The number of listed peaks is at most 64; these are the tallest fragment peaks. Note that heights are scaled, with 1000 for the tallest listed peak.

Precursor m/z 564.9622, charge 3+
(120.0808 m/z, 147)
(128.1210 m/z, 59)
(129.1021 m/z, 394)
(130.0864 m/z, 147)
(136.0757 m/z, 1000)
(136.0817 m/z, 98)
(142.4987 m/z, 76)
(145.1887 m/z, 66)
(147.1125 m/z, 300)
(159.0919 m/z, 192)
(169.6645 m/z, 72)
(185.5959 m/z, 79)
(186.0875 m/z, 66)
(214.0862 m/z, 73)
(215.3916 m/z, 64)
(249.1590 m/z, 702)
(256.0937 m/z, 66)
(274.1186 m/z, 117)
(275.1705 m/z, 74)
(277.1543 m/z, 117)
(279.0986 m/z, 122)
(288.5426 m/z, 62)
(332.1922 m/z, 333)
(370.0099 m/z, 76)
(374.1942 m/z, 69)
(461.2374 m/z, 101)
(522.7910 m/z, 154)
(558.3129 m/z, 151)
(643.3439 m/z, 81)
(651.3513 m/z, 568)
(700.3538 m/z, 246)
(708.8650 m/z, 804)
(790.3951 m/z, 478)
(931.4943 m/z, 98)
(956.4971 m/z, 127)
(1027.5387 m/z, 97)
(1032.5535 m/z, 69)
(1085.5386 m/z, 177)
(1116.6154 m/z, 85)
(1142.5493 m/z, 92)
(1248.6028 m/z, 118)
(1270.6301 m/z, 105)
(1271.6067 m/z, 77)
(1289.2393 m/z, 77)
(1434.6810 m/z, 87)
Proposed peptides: {"IYDWAIRTNVEGQK": 0.99}
Formula: C76H117N21O23; Error: +1.0 ppm; Backbone bonds with an ion: 10 of 13; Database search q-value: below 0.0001; Source protein: HEAT repeat-containing protein 1 (LOC113501109, A0A7E5WB88)
Peak identities: y1-H2O at 129.1021; y1-NH3 at 130.0864; immonium Y at 136.0757; y1 at 147.1125; immonium W at 159.0919; internal-GQ at 186.0875; a2 at 249.1590; y2 at 275.1705; b2 at 277.1543; internal-YD at 279.0986; y3 at 332.1922; y4 at 461.2374; y9^2+ at 522.7910; y10^2+ at 558.3129; y11^2+ at 651.3513; y12-NH3^2+ at 700.3538; y12^2+ at 708.8650; y13^2+ at 790.3951; y8 at 931.4943

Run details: The sample originates from Trichoplusia ni. Conditions of this sample: strain: High Five cells; material: purified recombinant human UBR4/KCMF1/CALM1 complex with copurified insect proteins; extract: HisTrap affinity and size-exclusion purification. Enzymatic digestion was performed using trypsin. Tandem mass spectra were obtained on Orbitrap Exploris 480 by means of HCD fragmentation.